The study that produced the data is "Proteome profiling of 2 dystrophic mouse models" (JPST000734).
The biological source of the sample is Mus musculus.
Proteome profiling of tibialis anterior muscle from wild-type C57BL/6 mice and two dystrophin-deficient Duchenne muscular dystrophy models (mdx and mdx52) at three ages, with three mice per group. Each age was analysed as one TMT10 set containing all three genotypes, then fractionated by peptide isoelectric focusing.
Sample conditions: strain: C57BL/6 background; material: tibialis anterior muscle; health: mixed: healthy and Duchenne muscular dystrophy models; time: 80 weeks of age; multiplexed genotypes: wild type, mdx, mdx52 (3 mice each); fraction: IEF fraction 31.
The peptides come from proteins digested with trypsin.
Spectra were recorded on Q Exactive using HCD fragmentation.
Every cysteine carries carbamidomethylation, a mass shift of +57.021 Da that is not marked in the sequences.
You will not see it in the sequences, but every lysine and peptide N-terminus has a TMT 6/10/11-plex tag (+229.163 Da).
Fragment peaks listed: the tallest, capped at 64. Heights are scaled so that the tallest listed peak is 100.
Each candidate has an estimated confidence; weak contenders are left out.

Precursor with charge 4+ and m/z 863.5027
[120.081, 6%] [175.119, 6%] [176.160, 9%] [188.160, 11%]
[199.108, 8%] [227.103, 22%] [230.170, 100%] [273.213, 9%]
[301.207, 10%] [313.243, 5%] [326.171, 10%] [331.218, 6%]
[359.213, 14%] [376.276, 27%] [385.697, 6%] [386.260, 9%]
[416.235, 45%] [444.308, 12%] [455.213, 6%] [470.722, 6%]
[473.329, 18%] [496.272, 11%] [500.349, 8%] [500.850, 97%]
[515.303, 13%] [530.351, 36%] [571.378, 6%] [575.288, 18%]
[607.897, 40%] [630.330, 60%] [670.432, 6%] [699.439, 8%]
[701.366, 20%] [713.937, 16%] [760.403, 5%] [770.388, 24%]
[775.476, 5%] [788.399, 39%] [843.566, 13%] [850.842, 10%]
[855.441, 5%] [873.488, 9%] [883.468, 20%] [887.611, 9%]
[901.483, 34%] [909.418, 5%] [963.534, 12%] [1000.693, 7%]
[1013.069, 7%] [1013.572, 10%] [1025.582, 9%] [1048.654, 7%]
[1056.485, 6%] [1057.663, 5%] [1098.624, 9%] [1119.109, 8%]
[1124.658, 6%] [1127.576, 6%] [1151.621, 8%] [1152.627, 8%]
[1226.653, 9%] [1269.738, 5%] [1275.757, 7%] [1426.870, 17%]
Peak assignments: 376.276 (y1), 473.329 (y2), 530.351 (y3), 887.611 (y4), 444.308 (y4++), 1000.693 (y5), 500.850 (y5++), 607.897 (y7++), 1426.870 (y9), 713.937 (y9++), 1048.654 (y14++), 699.439 (y14+++), 775.476 (y16+++), 1275.757 (y18++), 850.842 (y18+++), 301.207 (b1), 416.235 (b2), 515.303 (b3), 630.330 (b4), 701.366 (b5), 788.399 (b6), 901.483 (b7), 1127.576 (b9), 1226.653 (b10), 963.534 (b15++), 1013.069 (b16++), 1119.109 (b18++), 770.388 (b6-H2O), 883.468 (b7-H2O), 273.213 (a1), 760.403 (a6), 873.488 (a7), 199.108 (internal-PE-CO), 227.103 (internal-PE), 326.171 (internal-PEV), 455.213 (internal-PEVE), 571.378 (internal-GGVK), 230.170 (whole tag), 1013.572 (b16++ 13C)
Best hit: ADVDASLPEVEGGVKVPDVDIKGPK
Estimated confidence: firm
Mods: only the fixed ones
Monoisotopic mass: 3449.9793 Da
Explained intensity: 80%
Backbone bonds with an ion: 18 of 24